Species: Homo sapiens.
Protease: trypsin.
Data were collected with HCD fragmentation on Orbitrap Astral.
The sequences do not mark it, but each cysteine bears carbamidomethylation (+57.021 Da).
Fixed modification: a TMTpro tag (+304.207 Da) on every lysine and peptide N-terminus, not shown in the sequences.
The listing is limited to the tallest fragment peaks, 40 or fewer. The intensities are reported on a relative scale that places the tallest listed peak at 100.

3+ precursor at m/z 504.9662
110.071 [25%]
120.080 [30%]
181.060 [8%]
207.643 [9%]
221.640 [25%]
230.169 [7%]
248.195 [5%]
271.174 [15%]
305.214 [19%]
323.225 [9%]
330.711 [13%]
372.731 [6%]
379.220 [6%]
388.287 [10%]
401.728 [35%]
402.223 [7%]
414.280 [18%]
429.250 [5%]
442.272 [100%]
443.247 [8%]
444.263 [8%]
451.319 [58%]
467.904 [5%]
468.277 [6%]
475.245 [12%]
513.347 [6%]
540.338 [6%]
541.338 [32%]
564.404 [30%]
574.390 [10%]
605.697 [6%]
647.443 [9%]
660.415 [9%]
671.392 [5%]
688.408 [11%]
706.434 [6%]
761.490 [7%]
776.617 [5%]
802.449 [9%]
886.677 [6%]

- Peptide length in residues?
  It contains 7 residues.

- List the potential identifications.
    HVFNM[Oxidation]LK (confidence 99%)

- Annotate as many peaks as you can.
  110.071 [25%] imm. H
120.080 [30%] imm. F
181.060 [8%] unknown
207.643 [9%] unknown
221.640 [25%] b1 2+
230.169 [7%] unknown
248.195 [5%] unknown
271.174 [15%] b2 2+
305.214 [19%] whole tag
323.225 [9%] unknown
330.711 [13%] unknown
372.731 [6%] unknown
379.220 [6%] unknown
388.287 [10%] unknown
401.728 [35%] b4 2+
402.223 [7%] unknown
414.280 [18%] a1
429.250 [5%] unknown
442.272 [100%] b1
443.247 [8%] unknown
444.263 [8%] unknown
451.319 [58%] y1
467.904 [5%] unknown
468.277 [6%] unknown
475.245 [12%] b5 2+
513.347 [6%] a2
540.338 [6%] unknown
541.338 [32%] b2
564.404 [30%] y2
574.390 [10%] unknown
605.697 [6%] unknown
647.443 [9%] y3-CH4SO
660.415 [9%] a3
671.392 [5%] unknown
688.408 [11%] b3
706.434 [6%] unknown
761.490 [7%] unknown
776.617 [5%] unknown
802.449 [9%] b4
886.677 [6%] unknown

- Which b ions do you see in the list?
  b1, b2, b3, b4 and b5.

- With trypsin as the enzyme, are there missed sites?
  No, none.

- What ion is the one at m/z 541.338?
  The peak at m/z 541.338 is b2: the first 2 residues (HV), charge 1+.